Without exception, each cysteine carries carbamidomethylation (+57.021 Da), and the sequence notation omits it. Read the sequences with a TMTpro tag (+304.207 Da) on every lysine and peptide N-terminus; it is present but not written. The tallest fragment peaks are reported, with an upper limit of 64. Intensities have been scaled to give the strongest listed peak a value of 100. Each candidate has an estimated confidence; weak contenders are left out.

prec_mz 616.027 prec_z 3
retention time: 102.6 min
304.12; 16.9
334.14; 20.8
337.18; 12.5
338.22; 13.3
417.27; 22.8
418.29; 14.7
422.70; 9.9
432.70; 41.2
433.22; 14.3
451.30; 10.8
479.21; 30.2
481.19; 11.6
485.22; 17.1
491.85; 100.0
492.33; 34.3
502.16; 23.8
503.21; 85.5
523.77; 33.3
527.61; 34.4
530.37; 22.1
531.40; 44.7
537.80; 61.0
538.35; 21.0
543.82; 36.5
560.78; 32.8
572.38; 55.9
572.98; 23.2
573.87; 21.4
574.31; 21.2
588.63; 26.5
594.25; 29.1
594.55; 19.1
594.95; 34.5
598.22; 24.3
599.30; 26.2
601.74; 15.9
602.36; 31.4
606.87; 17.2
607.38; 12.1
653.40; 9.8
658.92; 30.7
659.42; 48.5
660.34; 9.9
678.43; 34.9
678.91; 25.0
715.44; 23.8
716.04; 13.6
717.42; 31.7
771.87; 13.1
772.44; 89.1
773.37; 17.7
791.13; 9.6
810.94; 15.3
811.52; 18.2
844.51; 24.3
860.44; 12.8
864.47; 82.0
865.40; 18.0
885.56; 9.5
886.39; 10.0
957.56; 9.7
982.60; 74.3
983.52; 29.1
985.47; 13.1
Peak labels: y2+ = 304.12, y3+ = 417.27, y4+ = 530.37, y5+ = 659.42, y6+ = 772.44, y7+ = 885.56, y8+ = 982.60, y8++ = 491.85, b2+ = 531.40, b3+ = 602.36, b4+ = 717.42, b5+ = 864.47, b6++ = 481.19, b7++ = 537.80, b8++ = 594.25, b11++ = 771.87, y5+ 13C = 660.34, y6+ 13C = 773.37, b5+ 13C = 865.40, y8+ 13C = 983.52
Call: LIADM[+15.9949]PILELIER
ID confidence: 99%
Calculated mass: 1845.0606 Da; Intensity explained: 42%; Backbone bonds with an ion: 10 of 12; Organism: Streptomyces formicae; Residues the ladder does not order: L1-I2, E12-R13

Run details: Species of origin: Streptomyces formicae. Recorded for this sample: material: whole-cell biomass; medium: SFM agar; time: 5 days growth. The sample was digested using trypsin. These are CID spectra acquired on Orbitrap Eclipse. Fragments were measured at unit resolution, so match them within 0.5 m/z.